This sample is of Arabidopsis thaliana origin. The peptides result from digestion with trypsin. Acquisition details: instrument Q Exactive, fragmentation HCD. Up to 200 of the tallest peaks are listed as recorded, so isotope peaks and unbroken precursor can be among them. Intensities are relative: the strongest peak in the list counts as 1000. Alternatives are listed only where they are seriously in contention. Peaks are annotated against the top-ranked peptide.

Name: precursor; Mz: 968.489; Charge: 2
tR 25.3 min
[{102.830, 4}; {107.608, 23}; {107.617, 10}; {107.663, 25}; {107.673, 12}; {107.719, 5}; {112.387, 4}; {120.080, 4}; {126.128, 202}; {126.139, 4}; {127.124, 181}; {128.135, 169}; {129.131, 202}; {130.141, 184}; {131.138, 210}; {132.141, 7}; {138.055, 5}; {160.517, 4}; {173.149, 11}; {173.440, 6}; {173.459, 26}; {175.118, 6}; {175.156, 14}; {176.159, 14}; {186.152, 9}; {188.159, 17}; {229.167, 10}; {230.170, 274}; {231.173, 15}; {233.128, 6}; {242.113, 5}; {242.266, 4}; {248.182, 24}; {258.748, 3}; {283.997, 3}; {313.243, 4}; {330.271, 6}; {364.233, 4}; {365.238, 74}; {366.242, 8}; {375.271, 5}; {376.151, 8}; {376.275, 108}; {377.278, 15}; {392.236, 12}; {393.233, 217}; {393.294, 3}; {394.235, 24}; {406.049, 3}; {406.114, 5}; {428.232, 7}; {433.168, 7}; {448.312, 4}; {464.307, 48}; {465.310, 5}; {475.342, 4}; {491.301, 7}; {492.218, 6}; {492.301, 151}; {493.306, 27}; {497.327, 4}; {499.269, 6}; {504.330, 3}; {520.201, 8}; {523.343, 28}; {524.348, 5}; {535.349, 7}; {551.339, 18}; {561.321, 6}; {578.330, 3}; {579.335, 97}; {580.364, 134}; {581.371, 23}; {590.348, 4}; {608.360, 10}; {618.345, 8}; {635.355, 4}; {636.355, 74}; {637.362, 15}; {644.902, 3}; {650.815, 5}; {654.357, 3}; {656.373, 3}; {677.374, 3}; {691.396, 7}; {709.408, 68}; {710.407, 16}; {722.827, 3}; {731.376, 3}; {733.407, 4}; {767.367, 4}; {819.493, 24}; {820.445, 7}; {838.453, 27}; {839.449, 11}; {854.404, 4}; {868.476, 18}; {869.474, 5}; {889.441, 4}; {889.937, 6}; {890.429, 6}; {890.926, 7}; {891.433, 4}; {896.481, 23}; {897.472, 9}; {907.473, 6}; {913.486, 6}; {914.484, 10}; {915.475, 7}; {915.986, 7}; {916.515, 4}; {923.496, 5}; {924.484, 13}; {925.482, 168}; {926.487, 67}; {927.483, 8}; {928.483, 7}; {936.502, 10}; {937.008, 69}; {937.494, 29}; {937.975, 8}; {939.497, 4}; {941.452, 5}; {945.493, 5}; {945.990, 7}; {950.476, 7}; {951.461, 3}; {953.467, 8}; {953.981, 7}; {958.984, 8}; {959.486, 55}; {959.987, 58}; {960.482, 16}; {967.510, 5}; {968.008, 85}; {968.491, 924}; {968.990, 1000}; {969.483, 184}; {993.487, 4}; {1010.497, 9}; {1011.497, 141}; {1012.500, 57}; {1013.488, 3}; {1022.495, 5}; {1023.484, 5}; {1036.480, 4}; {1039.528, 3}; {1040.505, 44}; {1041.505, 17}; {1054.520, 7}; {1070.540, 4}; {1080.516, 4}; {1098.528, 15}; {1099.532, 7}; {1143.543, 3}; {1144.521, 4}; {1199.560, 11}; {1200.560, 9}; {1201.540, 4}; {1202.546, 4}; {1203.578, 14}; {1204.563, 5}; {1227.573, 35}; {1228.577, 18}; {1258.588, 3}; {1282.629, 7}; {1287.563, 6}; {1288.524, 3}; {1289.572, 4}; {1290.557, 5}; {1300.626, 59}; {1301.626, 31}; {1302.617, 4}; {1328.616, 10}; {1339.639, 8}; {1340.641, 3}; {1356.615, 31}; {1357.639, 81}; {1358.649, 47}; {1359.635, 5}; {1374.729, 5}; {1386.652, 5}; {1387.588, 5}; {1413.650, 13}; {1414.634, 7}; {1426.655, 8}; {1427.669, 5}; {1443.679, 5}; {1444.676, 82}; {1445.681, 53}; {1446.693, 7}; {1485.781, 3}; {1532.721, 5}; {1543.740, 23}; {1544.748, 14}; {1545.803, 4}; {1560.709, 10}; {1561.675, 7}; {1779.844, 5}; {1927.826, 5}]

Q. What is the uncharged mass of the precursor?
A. The value is 1934.963 Da, the product of (m/z − 1.00728) and 2.

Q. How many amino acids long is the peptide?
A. 13 residues long.

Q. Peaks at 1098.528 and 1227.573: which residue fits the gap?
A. The step is 129.045; glutamate (E) has residue mass 129.043 and matches it.

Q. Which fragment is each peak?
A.
* 376.275 = y1 +K[TMT6plex]
* 523.343 = y2 +F
* 580.364 = y3 +G
* 709.408 = y4 +E
* 838.453 = y5 +E
* 925.482 = y6 +S
* 1040.505 = y7 +D
* 1203.578 = y8 +Y
* 1300.626 = y9 +P
* 650.815 = y9^2
* 1357.639 = y10 +G
* 1444.676 = y11 +S
* 1543.740 = y12 +V
* 393.233 = b1 +[TMT6plex]-Y
* 492.301 = b2 +V
* 579.335 = b3 +S
* 636.355 = b4 +G
* 733.407 = b5 +P
* 1011.497 = b7 +YD
* 1098.528 = b8 +S
* 1227.573 = b9 +E
* 1356.615 = b10 +E
* 1560.709 = b12 +GF
* 691.396 = y4-18
* 820.445 = y5-18
* 907.473 = y6-18
* 1022.495 = y7-18
* 1023.484 = y7-17
* 1339.639 = y10-18
* 1426.655 = y11-18
* 561.321 = b3-18
* 618.345 = b4-18
* 993.487 = b7-18
* 1080.516 = b8-18
* 365.238 = a1
* 464.307 = a2
* 551.339 = a3
* 608.360 = a4
* 1070.540 = a8
* 1328.616 = a10
* 959.486 = precursor-18^2
* 968.491 = precursor^2
* 242.113 = int(SGP)
* 376.151 = int(PYD)
* 120.080 = F immonium
* 230.170 = whole tag
* 126.128 = reporter ion
* 127.124 = reporter ion
* 128.135 = reporter ion
* 129.131 = reporter ion
* 130.141 = reporter ion
* 131.138 = reporter ion
* 132.141 = reporter ion+i
* 231.173 = whole tag+i
* 366.242 = a1+i
* 377.278 = y1+i
* 394.235 = b1+i
* 465.310 = a2+i
* 493.306 = b2+i
* 524.348 = y2+i
* 581.371 = y3+i
* 637.362 = b4+i
* 710.407 = y4+i
* 839.449 = y5+i
* 926.487 = y6+i
* 927.483 = y6+2i
* 928.483 = y6+3i
* 959.987 = precursor-18^2+i
* 960.482 = precursor-18^2+2i
* 968.990 = precursor^2+i
* 1012.500 = b7+i
* 1041.505 = y7+i
* 1099.532 = b8+i
* 1228.577 = b9+i
* 1301.626 = y9+i
* 1340.641 = y10-18+i
* 1358.649 = y10+i
* 1427.669 = y11-18+i
* 1445.681 = y11+i
* 1446.693 = y11+2i
* 1544.748 = y12+i

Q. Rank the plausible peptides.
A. [TMT6plex]-YVSGPYDSEEGFK[TMT6plex] (high)

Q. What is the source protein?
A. Glucose-6-phosphate 1-dehydrogenase 5, cytoplasmic (G6PD5, Q9LK23), residues 111 to 123 (not unique: other genes encoding it, 2).

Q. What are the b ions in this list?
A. b1, b2, b3, b4, b5, b7, b8, b9, b10 and b12.

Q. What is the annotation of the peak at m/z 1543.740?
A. Assignment for m/z 1543.740: y12, i.e. the last 12 residues (VSGPYDSEEGFK), charge 1+.